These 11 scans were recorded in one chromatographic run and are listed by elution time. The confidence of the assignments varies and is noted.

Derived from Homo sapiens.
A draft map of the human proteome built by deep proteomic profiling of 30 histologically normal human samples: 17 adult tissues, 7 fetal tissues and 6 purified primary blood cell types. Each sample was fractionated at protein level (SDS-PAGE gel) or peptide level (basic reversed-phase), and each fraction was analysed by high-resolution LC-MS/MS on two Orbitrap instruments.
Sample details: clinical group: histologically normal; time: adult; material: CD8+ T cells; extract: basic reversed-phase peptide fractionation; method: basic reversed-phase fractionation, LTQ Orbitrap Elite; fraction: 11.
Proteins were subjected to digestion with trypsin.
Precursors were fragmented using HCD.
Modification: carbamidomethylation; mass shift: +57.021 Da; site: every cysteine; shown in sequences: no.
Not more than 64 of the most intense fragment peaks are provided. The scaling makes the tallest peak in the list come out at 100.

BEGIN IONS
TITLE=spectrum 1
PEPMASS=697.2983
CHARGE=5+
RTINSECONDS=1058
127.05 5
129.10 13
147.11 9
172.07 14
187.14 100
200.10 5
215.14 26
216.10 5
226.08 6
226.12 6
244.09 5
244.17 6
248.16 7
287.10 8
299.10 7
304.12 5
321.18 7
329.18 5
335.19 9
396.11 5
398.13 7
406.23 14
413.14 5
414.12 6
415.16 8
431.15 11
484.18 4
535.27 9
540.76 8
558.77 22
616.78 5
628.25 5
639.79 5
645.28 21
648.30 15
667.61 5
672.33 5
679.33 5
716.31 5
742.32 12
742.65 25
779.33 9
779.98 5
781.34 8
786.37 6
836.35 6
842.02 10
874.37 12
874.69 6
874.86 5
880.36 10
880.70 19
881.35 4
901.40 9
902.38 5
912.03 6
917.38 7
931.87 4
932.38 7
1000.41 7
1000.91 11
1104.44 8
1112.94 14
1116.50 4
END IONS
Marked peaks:
147.11: y1
248.16: y2
335.19: y3
406.23: y4
535.27: y5
672.33: y6
786.37: y7
901.40: y8
558.77: y10^2
781.34: y14^2
874.37: y16^2
1000.41: y18^2
742.32: y20^3
842.02: y23^3
880.36: y24^3
215.14: b2
329.18: b3
645.28: b7
716.31: b8
129.10: y1-H2O
628.25: b7-NH3
187.14: a2
172.07: int. NG
200.10: int. AQ
216.10: int. QD-CO
226.12: int. QP
244.09: int. QD
287.10: int. DGN
415.16: int. QDGN
742.65: y20^3+i
880.70: y24^3+i
1000.91: y18^2+i
Putative peptide: TLNGGSDAQDGNQPQHN[+0.9840]GESNEDSKDNHEASTK
Match confidence: 0.95
Calculated mass: 3481.4486 Da

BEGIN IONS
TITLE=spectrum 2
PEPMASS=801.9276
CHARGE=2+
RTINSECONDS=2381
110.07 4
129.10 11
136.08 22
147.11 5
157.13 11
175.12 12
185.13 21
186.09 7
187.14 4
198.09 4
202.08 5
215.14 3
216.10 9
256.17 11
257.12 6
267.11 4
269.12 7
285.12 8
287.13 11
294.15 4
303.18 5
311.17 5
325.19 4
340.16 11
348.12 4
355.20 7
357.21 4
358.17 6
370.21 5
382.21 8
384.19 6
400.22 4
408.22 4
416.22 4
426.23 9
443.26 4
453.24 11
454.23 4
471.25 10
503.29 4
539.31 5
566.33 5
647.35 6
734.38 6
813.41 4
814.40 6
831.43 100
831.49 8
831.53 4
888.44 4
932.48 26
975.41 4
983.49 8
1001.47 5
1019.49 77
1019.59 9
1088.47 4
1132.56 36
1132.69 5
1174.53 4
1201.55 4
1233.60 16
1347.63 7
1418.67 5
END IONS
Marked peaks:
175.12: y1
303.18: y2
503.29: y4
647.35: y6
734.38: y7
831.43: y8
416.22: y8^2
932.48: y9
185.13: b2
256.17: b3
370.21: b4
471.25: b5
814.40: y8-NH3
453.24: b5-H2O
454.23: b5-NH3
566.33: b6-H2O
157.13: a2
443.26: a5
257.12: int. AAN
269.12: int. ANT-H2O
287.13: int. ANT
358.17: int. AANT
400.22: int. ANTL
Putative peptide: LAANTLSTPSGSSLQR
Match confidence: 0.99
Calculated mass: 1601.8373 Da

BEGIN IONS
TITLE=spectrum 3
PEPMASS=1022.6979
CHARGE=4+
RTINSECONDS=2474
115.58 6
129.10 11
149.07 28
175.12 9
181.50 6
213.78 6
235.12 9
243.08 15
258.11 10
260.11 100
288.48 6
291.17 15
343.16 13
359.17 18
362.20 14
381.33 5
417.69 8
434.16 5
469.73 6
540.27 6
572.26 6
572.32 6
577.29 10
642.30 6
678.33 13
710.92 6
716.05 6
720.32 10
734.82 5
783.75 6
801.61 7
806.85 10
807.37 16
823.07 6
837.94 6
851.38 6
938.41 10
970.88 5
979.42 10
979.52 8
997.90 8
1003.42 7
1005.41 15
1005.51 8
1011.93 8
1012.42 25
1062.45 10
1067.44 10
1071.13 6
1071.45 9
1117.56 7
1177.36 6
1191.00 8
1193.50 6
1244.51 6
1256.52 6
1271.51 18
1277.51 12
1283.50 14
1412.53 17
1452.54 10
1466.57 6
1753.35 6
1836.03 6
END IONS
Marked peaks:
291.17: y3
362.20: y4
577.29: y6
678.33: y7
807.37: y8
938.41: y9
1011.93: y19^2
1062.45: y20^2
1191.00: y22^2
260.11: b2
359.17: b3
1193.50: b10
129.10: y1-H2O
1466.57: y14-NH3
1003.42: y19-NH3^2
243.08: b2-NH3
343.16: int. QVD
540.27: int. PAENK
720.32: int. PHVEEQ
Putative peptide: MQVDQEEPHVEEQQQQ[+0.9840]TPAENKAESEEMETSQAGSK
Match confidence: 0.15
Close rivals: MQVDQEEPHVEEQ[+0.9840]QQQTPAENKAESEEMETSQAGSK 0.15; MQVDQEEPHVEEQQQQTPAENKAESEEMETSQAGSK with an M+1 precursor 0.15; MQVDQEEPHVEEQQQ[+0.9840]QTPAENKAESEEMETSQAGSK 0.15; something else 0.40

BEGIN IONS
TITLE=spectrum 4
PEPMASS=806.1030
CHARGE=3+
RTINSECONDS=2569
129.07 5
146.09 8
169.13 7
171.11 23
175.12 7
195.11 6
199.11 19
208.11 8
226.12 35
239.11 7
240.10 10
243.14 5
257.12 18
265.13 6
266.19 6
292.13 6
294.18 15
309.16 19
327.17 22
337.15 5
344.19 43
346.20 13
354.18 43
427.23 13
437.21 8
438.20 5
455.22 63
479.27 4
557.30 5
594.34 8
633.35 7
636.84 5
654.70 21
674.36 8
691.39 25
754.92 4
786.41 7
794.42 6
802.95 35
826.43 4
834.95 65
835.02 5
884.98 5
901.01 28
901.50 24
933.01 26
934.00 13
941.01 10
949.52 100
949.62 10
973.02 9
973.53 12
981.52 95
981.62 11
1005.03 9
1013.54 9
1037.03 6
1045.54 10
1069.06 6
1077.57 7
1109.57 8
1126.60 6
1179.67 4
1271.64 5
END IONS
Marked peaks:
175.12: y1
594.34: y6
691.39: y7
346.20: y7^2
834.95: y16^2
933.01: y18^2
199.11: b2
327.17: b3
455.22: b4
674.36: y7-NH3
802.95: y16-CH4SO^2
826.43: y16-NH3^2
901.01: y18-CH4SO^2
973.02: y19-NH3^2
309.16: b3-H2O
437.21: b4-H2O
438.20: b4-NH3
171.11: a2
427.23: a4
226.12: int. PAG
294.18: int. PPV
354.18: int. PQQ
479.27: int. PPQR
973.53: y19-NH3^2+i
Putative peptide: TPQQPPVPPQRPM[+15.9949]AALPPPPAGR
Match confidence: 0.90
Calculated mass: 2415.2845 Da

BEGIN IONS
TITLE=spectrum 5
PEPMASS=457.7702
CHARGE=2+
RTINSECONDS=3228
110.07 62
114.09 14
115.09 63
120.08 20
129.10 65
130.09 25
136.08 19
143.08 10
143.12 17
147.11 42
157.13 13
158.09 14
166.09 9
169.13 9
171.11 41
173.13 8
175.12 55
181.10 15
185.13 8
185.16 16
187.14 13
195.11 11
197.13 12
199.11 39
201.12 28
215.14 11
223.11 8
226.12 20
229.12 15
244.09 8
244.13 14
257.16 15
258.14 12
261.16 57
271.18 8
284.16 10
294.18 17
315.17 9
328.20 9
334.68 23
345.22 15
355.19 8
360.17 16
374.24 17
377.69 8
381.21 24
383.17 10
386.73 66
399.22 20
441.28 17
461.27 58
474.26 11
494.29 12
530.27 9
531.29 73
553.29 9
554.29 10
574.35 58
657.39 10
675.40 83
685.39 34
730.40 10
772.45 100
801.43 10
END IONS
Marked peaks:
147.11: y1
261.16: y2
374.24: y3
461.27: y4
574.35: y5
675.40: y6
772.45: y7
386.73: y7^2
143.08: b1
129.10: y1-H2O
130.09: y1-NH3
244.13: y2-NH3
657.39: y6-H2O
115.09: a1
315.17: int. SIN
399.22: int. PTIS
Putative peptide: [+43.0058]-VPTISINK
Match confidence: 0.99
Calculated mass: 913.5233 Da

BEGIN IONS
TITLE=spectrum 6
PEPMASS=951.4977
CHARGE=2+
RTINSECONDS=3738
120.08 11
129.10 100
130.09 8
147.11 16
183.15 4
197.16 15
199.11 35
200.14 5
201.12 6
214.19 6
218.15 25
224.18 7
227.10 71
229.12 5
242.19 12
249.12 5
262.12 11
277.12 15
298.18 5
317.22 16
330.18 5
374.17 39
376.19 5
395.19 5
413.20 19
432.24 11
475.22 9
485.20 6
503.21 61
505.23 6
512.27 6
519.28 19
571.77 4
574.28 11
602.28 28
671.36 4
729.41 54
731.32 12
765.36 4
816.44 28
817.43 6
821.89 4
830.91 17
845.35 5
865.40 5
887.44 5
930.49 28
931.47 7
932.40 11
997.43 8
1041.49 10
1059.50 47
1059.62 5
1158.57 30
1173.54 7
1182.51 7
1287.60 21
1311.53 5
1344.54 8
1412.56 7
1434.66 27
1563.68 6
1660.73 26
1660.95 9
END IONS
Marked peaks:
147.11: y1
218.15: y2
317.22: y3
432.24: y4
519.28: y5
729.41: y7
816.44: y8
930.49: y9
830.91: y15^2
242.19: b2
129.10: y1-H2O
130.09: y1-NH3
200.14: y2-H2O
201.12: y2-NH3
224.18: b2-H2O
214.19: a2
298.18: int. SPL
374.17: int. PEF
376.19: int. FEV
413.20: int. PLSD
503.21: int. PEFE
505.23: int. EFEV
512.27: int. PLSDV
602.28: int. PEFEV
731.32: int. PEFEVE
120.08: immonium F
Putative peptide: KIPEFEVENSPLSDVAK
Match confidence: 0.99
Calculated mass: 1900.9782 Da

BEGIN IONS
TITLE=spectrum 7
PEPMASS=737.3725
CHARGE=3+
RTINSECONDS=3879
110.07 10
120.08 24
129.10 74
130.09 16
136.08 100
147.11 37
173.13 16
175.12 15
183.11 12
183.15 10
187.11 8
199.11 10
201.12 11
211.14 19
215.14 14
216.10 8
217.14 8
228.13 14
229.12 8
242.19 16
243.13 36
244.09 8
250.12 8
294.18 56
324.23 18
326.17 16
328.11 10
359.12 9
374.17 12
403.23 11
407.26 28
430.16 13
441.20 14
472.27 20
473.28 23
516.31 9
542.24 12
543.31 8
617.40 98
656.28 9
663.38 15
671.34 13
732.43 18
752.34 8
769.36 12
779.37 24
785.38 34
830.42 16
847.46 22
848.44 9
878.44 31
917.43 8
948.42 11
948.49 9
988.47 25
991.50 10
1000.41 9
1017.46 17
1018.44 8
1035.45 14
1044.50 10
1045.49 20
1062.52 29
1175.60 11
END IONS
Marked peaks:
147.11: y1
294.18: y2
407.26: y3
617.40: y5
732.43: y6
847.46: y7
242.19: b2
671.34: b6
785.38: b7
129.10: y1-H2O
130.09: y1-NH3
1017.46: b9-H2O
1018.44: b9-NH3
173.13: int. SL-CO
183.11: int. SL-H2O
183.15: int. PL-CO
201.12: int. SL
211.14: int. PL
216.10: int. NT
228.13: int. LN
244.09: int. DQ
324.23: int. PLI
326.17: int. DPL
328.11: int. DDP
359.12: int. N[+0.9840]DQ
430.16: int. N[+0.9840]DQA
441.20: int. DDPL
120.08: immonium F
136.08: immonium Y
Putative peptide: LKN[+0.9840]DQANYSLNTDDPLIFK
Match confidence: 0.55
Close rivals: LKNDQ[+0.9840]ANYSLNTDDPLIFK 0.35; LKNDQAN[+0.9840]YSLNTDDPLIFK 0.05
Positional isomers that this scan does not fully resolve.

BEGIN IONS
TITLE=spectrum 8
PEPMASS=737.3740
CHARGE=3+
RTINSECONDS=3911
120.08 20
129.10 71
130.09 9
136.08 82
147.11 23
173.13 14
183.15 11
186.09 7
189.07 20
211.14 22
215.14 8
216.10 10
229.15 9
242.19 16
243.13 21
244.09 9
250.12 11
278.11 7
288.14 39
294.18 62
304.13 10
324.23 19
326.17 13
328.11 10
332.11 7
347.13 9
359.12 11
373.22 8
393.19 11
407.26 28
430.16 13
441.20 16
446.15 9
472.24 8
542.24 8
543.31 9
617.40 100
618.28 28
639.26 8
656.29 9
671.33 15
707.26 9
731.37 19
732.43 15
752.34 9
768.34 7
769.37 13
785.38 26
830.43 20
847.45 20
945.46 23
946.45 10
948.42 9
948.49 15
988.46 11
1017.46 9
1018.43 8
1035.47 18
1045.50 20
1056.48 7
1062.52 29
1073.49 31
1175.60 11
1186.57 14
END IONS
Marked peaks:
147.11: y1
294.18: y2
407.26: y3
617.40: y5
732.43: y6
847.45: y7
242.19: b2
472.24: b4
671.33: b6
785.38: b7
393.19: b7^2
1035.47: b9
129.10: y1-H2O
130.09: y1-NH3
830.43: y7-NH3
768.34: b7-NH3
1017.46: b9-H2O
731.37: p-H2O^3
183.15: int. PL-CO
186.09: int. AN
211.14: int. PL
216.10: int. NT
244.09: int. DQ
250.12: int. NY-CO
278.11: int. NY
324.23: int. PLI
326.17: int. DPL
328.11: int. DDP
332.11: int. TDD
359.12: int. N[+0.9840]DQ
430.16: int. N[+0.9840]DQA
441.20: int. DDPL
446.15: int. NTDD
120.08: immonium F
136.08: immonium Y
Putative peptide: LKN[+0.9840]DQANYSLNTDDPLIFK
Match confidence: 0.90
Close rivals: LKNDQ[+0.9840]ANYSLNTDDPLIFK 0.05
Positional isomers that this scan does not fully resolve.
Calculated mass: 2209.0903 Da

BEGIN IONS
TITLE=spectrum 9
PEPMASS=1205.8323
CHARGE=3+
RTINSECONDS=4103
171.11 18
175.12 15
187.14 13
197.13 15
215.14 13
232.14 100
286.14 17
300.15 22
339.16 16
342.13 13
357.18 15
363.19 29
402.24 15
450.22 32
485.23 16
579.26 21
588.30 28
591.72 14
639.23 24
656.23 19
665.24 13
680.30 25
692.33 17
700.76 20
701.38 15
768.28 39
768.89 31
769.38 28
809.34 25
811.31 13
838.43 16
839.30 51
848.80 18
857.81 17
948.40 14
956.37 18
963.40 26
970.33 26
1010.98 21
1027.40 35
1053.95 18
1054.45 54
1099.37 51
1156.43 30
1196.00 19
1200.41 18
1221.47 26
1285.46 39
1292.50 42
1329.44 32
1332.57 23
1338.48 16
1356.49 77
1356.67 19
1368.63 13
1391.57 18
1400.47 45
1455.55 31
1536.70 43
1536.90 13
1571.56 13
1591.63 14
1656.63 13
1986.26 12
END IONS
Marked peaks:
363.19: y3
450.22: y4
579.26: y5
680.30: y6
809.34: y7
956.37: y8
1027.40: y9
1156.43: y10
639.23: b6
768.28: b7
839.30: b8
970.33: b9
1099.37: b10
665.24: b12^2
700.76: b13^2
591.72: b11-H2O^2
656.23: b12-H2O^2
857.81: b17-H2O^2
1221.47: b24-H2O^2
811.31: a8
Putative peptide: AEDGHEEAMETEASTSGEVAEVAEEAM[+15.9949]ETESSEK
Match confidence: 0.90
Calculated mass: 3614.4520 Da

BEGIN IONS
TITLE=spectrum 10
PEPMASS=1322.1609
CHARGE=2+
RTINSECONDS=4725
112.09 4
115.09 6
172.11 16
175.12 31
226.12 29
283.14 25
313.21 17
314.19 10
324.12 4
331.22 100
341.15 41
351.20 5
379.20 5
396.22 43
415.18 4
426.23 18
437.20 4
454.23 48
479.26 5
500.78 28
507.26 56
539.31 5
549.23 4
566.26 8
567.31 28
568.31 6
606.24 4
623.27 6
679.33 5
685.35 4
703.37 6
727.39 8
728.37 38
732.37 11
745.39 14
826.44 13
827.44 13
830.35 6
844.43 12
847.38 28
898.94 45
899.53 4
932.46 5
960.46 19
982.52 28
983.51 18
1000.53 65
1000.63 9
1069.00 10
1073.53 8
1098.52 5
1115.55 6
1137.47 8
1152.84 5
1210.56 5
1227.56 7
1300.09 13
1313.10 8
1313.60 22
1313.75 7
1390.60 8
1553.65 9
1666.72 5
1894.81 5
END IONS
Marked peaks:
175.12: y1
331.22: y2
745.39: y6
379.20: b4
507.26: b5
732.37: b7
313.21: y2-H2O
314.19: y2-NH3
727.39: y6-H2O
728.37: y6-NH3
827.44: y7-NH3
351.20: a4
283.14: int. GPQ
341.15: int. PQD
396.22: int. LGPQ
415.18: int. PTTD
454.23: int. PQDI
566.26: int. PQPQD
567.31: int. PQDII
112.09: immonium R-NH3
Putative peptide: [-17.0265]-QLGPQPQDIIYYEDGVVPTTDRR
Match confidence: 0.90
Calculated mass: 2642.2976 Da

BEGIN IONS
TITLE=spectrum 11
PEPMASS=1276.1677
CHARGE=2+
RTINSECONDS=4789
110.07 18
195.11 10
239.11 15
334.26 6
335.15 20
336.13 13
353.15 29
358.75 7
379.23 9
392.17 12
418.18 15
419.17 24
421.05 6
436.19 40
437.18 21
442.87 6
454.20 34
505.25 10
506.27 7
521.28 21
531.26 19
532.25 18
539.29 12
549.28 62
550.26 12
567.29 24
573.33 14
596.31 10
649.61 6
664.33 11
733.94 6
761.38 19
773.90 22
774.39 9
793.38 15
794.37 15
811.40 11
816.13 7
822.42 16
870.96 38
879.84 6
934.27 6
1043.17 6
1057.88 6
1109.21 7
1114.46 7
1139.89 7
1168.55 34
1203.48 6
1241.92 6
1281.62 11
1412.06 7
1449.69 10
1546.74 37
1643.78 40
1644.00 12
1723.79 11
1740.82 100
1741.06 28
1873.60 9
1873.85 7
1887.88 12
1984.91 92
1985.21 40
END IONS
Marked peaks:
506.27: y4
761.38: y7
773.90: y14^2
822.42: y15^2
870.96: y16^2
353.15: b3
454.20: b4
567.29: b5
664.33: b6
811.40: b7
335.15: b3-H2O
336.13: b3-NH3
436.19: b4-H2O
437.18: b4-NH3
549.28: b5-H2O
550.26: b5-NH3
793.38: b7-H2O
794.37: b7-NH3
539.29: a5
379.23: int. PPAL
573.33: int. PPPPAL
110.07: immonium H
Putative peptide: QSHTLPFPPPPALPFYPASAYPR
Match confidence: 0.90
Calculated mass: 2550.3060 Da